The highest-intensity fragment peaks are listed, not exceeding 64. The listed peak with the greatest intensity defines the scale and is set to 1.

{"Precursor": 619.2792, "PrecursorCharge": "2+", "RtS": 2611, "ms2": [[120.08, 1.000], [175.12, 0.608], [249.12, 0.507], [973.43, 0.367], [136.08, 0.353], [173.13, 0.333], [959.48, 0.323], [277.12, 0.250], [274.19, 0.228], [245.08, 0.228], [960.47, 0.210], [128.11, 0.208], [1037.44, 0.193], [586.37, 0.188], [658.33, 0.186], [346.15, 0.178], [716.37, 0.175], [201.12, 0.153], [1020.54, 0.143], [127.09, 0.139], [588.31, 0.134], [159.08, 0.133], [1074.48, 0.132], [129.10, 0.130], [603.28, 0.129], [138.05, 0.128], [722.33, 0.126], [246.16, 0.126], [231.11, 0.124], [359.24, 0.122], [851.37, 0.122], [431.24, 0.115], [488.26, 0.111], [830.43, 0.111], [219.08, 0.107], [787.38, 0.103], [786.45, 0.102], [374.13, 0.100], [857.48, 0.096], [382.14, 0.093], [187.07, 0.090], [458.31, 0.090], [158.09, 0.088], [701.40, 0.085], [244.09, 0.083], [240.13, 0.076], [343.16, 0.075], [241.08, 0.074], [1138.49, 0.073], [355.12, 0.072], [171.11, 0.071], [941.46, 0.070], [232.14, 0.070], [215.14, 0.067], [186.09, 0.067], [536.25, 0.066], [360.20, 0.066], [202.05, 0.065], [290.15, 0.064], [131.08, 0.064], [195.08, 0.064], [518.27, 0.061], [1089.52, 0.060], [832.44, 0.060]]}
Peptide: VTGEEWM[Oxidation]VDR [0.99]
Modifications: oxidation on M7 | Monoisotopic mass: 1236.5445 Da | From protein: Major vault protein (PTSG_09266, F2UN76) | Residues: 196-205 | Protein's organism: Salpingoeca rosetta
Annotated peaks: 158.09 y1-NH3, 173.13 a2, 175.12 y1, 201.12 b2, 240.13 b3-H2O, 290.15 y2, 536.25 y4, 658.33 y5-CH4SO, 722.33 y5, 787.38 y6-CH4SO, 851.37 y6, 1037.44 y8, 1074.48 y9-CH4SO, 1138.49 y9

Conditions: Digestion enzyme: trypsin.